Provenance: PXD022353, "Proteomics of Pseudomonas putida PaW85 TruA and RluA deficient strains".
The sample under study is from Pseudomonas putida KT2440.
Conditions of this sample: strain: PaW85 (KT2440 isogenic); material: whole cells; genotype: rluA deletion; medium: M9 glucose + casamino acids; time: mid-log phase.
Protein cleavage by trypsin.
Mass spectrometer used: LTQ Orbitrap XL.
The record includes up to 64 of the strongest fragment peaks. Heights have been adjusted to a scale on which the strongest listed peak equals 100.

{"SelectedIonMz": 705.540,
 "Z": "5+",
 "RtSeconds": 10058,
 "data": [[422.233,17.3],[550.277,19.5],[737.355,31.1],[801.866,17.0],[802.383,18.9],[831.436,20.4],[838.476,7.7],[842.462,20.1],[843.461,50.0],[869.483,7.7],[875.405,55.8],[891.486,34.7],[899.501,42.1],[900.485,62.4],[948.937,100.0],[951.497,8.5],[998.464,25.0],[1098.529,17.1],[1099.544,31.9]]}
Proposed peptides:
1) VATHILAYEDDSNVVFFEGNYTEYEADRKK | 0.60
Measured neutral mass: 3522.664 Da
Matched peaks: 737.355 is y_12^2+, 801.866 is y_13^2+, 869.483 is b_8, 875.405 is y_14^2+, 948.937 is y_15^2+, 998.464 is y_16^2+